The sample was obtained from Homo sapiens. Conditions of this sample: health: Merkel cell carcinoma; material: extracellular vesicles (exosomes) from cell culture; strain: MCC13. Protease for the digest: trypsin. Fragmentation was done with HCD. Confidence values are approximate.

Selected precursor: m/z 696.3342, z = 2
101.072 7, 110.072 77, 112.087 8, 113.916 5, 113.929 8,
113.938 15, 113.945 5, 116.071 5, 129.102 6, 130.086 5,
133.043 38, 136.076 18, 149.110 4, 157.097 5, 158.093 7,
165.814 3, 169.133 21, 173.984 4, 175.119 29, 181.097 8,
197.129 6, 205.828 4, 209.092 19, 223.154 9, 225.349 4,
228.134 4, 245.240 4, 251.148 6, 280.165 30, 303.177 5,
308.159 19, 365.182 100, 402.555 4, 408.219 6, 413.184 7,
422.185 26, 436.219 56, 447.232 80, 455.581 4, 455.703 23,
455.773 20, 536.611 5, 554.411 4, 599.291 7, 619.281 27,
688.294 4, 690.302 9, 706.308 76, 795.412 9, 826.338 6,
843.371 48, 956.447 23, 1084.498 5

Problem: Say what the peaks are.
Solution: y1 +R at 175.119 | y2 +Q at 303.177 | y4 +GS at 447.232 | y6 +GD at 619.281 | y7 +S at 706.308 | y8 +H at 843.371 | y8²⁺ at 422.185 | y9 +L at 956.447 | y11 +GA at 1084.498 | b2 +(pyro)-QP at 209.092 | b3 +V at 308.159 | b4 +G at 365.182 | b5 +A at 436.219 | y1-NH3 at 158.093 | y7-H2O at 688.294 | y8-NH3 at 826.338 | y8-H2O²⁺ at 413.184 | a2 at 181.097 | a3 at 280.165 | int(VG-CO) at 129.102 | int(VG) at 157.097 | int(PV-CO) at 169.133 | int(PV) at 197.129 | int(LH-CO) at 223.154 | int(VGA) at 228.134 | int(LH) at 251.148 | imm(Q) at 101.072 | imm(H) at 110.072 | imm(R-NH3) at 112.087

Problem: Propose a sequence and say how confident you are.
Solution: (pyro)-QPVGALHSGDGSQR [99%]

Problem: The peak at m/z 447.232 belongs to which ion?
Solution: The peak at m/z 447.232 comes from y4, that is, the last 4 residues (GSQR), charge 1+.

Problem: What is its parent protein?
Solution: Hedgehog-interacting protein (HHIP, Q96QV1), residues 228 to 241.